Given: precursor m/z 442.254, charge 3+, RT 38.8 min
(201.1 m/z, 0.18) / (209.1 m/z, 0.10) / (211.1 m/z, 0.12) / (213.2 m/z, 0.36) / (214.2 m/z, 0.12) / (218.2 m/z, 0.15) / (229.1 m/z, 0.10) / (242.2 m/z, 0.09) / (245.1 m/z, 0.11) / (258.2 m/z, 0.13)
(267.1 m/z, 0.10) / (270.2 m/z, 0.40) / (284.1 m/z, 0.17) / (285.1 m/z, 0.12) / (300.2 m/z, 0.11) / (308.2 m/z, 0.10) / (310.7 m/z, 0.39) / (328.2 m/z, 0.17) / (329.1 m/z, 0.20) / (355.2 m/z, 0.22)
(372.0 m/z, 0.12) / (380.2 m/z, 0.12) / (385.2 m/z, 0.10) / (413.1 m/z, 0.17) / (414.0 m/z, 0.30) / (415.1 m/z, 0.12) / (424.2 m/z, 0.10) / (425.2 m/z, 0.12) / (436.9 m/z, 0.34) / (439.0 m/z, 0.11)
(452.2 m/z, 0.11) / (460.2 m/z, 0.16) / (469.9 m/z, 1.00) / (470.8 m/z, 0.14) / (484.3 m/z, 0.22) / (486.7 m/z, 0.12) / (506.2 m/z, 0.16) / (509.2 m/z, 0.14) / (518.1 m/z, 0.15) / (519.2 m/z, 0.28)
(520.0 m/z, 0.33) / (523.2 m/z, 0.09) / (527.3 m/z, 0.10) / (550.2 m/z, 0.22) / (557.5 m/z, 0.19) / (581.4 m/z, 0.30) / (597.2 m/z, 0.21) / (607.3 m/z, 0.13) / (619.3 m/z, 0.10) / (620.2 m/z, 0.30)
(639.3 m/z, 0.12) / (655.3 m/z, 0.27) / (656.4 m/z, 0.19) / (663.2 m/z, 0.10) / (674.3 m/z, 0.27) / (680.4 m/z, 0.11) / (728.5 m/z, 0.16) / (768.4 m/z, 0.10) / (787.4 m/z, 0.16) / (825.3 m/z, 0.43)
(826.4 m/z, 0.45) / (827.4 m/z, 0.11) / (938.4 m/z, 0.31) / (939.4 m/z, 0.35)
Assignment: SSLVLGLHEIEK (near certain)
Formula: C59H101N15O19; Bond coverage: 7 of 11; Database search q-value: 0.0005; Protein match: Rifampicin phosphotransferase (rph, O34309); Protein positions: 2-13; Species: Bacillus subtilis
Peak labels:
| m/z | ion |
|---|---|
| 518.1 | y4 |
| 655.3 | y5 |
| 768.4 | y6 |
| 825.3 | y7 |
| 938.4 | y8 |
| 469.9 | y8^2+ |
| 519.2 | y9^2+ |
| 619.3 | y11^2+ |
| 270.2 | b6-18^2+ or b3-18 |

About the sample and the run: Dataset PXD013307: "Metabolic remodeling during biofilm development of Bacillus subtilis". Species sampled: Bacillus subtilis subsp. subtilis NCIB 3610 = ATCC 6051 = DSM 10. Recorded for this sample: strain: NCIB 3610; material: pellicle biofilm cells; time: 32 h. Digested with trypsin. Tandem mass spectra were obtained by HCD. Fragment masses are of low resolution, good to about 0.5 m/z.